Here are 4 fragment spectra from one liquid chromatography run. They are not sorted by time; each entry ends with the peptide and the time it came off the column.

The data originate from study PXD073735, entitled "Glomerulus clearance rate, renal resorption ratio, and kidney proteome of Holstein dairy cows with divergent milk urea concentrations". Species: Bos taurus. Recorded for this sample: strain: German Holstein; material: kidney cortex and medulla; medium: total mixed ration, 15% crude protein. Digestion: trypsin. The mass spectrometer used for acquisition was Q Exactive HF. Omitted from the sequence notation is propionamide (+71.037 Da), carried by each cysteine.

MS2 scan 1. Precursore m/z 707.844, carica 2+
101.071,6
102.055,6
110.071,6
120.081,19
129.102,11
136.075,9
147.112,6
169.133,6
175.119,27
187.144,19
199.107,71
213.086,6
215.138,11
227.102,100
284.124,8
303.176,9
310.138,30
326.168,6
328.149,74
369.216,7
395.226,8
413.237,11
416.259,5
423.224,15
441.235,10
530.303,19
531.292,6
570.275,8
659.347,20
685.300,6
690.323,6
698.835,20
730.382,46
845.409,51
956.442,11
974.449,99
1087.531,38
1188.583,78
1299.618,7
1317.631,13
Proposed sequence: PETIEDAENLQR
Est. probability: 99%
Next best: -
Peaks accounted for:
- 175.119: y(1)+
- 303.176: y(2)+
- 416.259: y(3)+
- 530.303: y(4)+
- 659.347: y(5)+
- 730.382: y(6)+
- 845.409: y(7)+
- 974.449: y(8)+
- 1087.531: y(9)+
- 1188.583: y(10)+
- 1317.631: y(11)+
- 227.102: b(2)+
- 328.149: b(3)+
- 441.235: b(4)+
- 570.275: b(5)+
- 685.300: b(6)+
- 956.442: y(8)-H2O+
- 1299.618: y(11)-H2O+
- 310.138: b(3)-H2O+
- 423.224: b(4)-H2O+
- 199.107: a(2)+
- 413.237: a(4)+
- 698.835: precursor-H2O++
- 187.144: internal TI-CO
- 215.138: internal TI
- 101.071: imm(Q)
- 102.055: imm(E)
Elution time: 67.2 minutes

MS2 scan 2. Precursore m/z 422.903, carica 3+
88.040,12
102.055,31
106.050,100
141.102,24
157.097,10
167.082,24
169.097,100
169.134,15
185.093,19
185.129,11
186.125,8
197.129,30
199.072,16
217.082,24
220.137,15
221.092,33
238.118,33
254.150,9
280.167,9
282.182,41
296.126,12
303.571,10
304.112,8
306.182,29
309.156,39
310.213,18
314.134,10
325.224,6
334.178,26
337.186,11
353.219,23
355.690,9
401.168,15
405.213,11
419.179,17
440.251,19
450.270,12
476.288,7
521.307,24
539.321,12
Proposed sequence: PALASVPVLPSES
Est. probability: 99%
Next best: -
Peaks accounted for:
- 106.050: y(1)+
- 419.179: y(4)+
- 169.097: b(2)+
- 282.182: b(3)+
- 353.219: b(4)+
- 440.251: b(5)+
- 539.321: b(6)+
- 88.040: y(1)-H2O+
- 217.082: y(2)-H2O+
- 304.112: y(3)-H2O+
- 401.168: y(4)-H2O+
- 521.307: b(6)-H2O+
- 141.102: a(2)+
- 325.224: a(4)+
- 157.097: internal PS-CO
- 167.082: internal PS-H2O
- 169.134: internal VP-CO
- 185.093: internal PS
- 185.129: internal AL
- 197.129: internal VP
- 296.126: internal PSE-H2O
- 310.213: internal PVL
- 314.134: internal PSE
- 102.055: imm(E)
Elution time: 82.0 minutes

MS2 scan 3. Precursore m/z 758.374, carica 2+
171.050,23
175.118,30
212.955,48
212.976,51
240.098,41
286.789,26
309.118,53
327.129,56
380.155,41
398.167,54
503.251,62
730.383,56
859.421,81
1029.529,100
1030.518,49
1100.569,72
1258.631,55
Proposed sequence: EQSAAGLQ(+0.98)NLGAAER
Est. probability: 98%
Next best: -
Peaks accounted for:
- 175.118: y(1)+
- 503.251: y(5)+
- 730.383: y(7)+
- 859.421: y(8)+
- 1029.529: y(10)+
- 1100.569: y(11)+
- 1258.631: y(13)+
- 240.098: b(2)-H2O+
- 327.129: b(3)-H2O+
- 398.167: b(4)-H2O+
Elution time: 42.3 minutes

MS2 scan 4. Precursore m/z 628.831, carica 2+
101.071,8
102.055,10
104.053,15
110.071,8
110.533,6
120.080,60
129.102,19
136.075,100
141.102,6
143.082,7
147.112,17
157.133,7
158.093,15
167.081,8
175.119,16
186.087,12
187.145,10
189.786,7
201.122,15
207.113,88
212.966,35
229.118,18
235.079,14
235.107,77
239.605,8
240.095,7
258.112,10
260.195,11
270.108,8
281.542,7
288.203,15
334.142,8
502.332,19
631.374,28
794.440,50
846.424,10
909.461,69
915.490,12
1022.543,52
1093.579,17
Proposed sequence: YALDYETLIR
Est. probability: 99%
Next best: -
Peaks accounted for:
- 175.119: y(1)+
- 288.203: y(2)+
- 502.332: y(4)+
- 631.374: y(5)+
- 794.440: y(6)+
- 909.461: y(7)+
- 1022.543: y(8)+
- 1093.579: y(9)+
- 235.107: b(2)+
- 158.093: y(1)-NH3+
- 207.113: a(2)+
- 201.122: internal LD-CO
- 229.118: internal LD
- 102.055: imm(E)
- 136.075: imm(Y)
Elution time: 66.3 minutes